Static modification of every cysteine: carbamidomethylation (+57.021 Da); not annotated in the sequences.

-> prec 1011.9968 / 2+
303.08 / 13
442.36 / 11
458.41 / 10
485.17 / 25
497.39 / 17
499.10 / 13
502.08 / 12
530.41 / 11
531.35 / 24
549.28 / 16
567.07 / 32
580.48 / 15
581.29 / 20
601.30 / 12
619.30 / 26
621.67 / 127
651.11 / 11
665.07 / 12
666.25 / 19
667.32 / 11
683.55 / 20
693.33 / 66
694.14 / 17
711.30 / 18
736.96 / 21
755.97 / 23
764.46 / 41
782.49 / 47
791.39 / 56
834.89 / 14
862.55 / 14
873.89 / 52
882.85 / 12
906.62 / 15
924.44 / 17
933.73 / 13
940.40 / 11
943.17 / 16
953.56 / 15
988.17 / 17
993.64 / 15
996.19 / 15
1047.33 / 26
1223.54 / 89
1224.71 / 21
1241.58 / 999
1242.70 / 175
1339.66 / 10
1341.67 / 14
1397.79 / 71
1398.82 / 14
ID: YYDALGVPPNASEDDIKR (confidence 99%)
Modified residues: none; Calculated monoisotopic mass: 2021.9694 Da; Precursor mass error: +4.7 ppm; Matched intensity: 72%; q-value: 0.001; Species: Trypanosoma brucei; Neutral mass: 2021.979 Da; Order taken from the database: Y1-D3, P8-D14, D15-R18
Identified fragments:
531.35 y4
1241.58 y11
621.67 y11^2
1397.79 y13
755.97 y14^2
791.39 y15^2
683.55 b6
782.49 b7
1223.54 y11-18
764.46 b7-18
485.17 a4
1242.70 y11 isotope
1398.82 y13 isotope

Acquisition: Organism of origin: Trypanosoma brucei. The study examines whether the Trypanosoma brucei zinc-finger protein UMSBP2 acts as a chromatin remodeler. Proteins binding UMSBP2 were captured from cell lysate on an affinity column carrying UMSBP2, eluted with high salt, separated by SDS-PAGE, and gel bands were identified by LC-MS/MS. The sample: material: cell lysate; treatment: affinity pull-down with TbUMSBP2 bait; extract: high-salt eluate, SDS-PAGE gel band, tryptic digest. Protein cleavage by trypsin. Fragment spectra were generated by CID and measured on LTQ Orbitrap. Fragment m/z values are accurate only to about 0.5.